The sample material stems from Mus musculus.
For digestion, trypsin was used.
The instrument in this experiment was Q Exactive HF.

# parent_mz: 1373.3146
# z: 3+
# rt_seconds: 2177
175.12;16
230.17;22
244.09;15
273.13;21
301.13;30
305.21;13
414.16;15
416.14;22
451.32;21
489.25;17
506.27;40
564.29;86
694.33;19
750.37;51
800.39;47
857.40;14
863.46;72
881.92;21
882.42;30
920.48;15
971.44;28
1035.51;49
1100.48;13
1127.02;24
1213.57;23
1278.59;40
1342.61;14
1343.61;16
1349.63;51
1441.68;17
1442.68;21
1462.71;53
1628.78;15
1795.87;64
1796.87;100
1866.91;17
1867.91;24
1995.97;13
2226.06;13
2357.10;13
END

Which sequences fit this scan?
[+304.2071]-GSDWLGDQDAIHYMTEQAPASVVELENYGMPFSR (secure)

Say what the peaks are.
175.12 y1, 244.09 internal DQ, 273.13 internal HY-CO, 301.13 internal HY, 305.21 cleaved tag, 416.14 internal GDQD, 489.25 y4-NH3, 506.27 y4, 564.29 b3, 694.33 y6, 750.37 b4, 800.39 b12²⁺, 857.40 y7, 863.46 b5, 881.92 b13²⁺, 882.42 b13²⁺ M+1, 920.48 b6, 971.44 y8, 1035.51 b7, 1100.48 y9, 1213.57 y10, 1278.59 b9, 1342.61 y11, 1343.61 y11 M+1, 1349.63 b10, 1441.68 y12, 1442.68 y12 M+1, 1462.71 b11, 1795.87 y16, 1796.87 y16 M+1, 1866.91 y17, 1867.91 y17 M+1

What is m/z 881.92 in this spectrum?
Ion b13²⁺ is the peak at m/z 881.92: the first 13 residues (GSDWLGDQDAIHY), charge 2+.

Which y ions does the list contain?
y1, y4, y6, y7, y8, y9, y10, y11, y12, y16 and y17.

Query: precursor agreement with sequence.
Calculated m/z: 1373.3126; error: +1.5 ppm.